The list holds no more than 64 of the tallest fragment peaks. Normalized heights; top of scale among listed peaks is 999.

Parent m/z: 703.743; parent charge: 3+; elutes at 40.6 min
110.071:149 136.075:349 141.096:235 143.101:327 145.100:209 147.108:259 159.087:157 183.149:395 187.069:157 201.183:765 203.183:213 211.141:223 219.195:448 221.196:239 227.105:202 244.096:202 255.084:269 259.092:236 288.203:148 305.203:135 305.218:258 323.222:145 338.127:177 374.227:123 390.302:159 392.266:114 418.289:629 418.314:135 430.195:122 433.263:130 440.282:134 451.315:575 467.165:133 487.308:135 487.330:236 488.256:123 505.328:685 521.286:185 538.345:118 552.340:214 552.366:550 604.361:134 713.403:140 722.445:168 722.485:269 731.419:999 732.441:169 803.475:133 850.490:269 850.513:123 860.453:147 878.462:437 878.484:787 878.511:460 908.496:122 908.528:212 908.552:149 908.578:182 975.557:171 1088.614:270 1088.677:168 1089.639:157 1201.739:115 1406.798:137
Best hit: [iTRAQ8plex]-LSPEFPIIGEGLTK[iTRAQ8plex] (confidence 99%)
Mods: an iTRAQ 8-plex tag on the N-terminus and an iTRAQ 8-plex tag on K14; Calculated mass: 2108.2343 Da; Matched intensity: 36%; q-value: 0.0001; Neutral mass: 2108.207 Da
Matched peaks: b4+ 731.419 | b5+ 878.484 | b2+ 505.328 | b1+ 418.289 | y1+ 451.315 | y2+ 552.366 | b7+ 1088.614 | y4+ 722.485 | a5+ 850.490 | y6+ 908.528 | b6+ 975.557 | a1+ 390.302 | b4-H2O+ 713.403 | b2-H2O+ 487.308

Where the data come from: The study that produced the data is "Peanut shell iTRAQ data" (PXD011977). The analysed material came from Arachis hypogaea. Conditions of this sample: run type: fraction series; material: shell; extract: high-pH reversed-phase peptide fraction; itraq channels: mixed treatment conditions. For digestion, trypsin was used. Instrument used: TripleTOF 5600.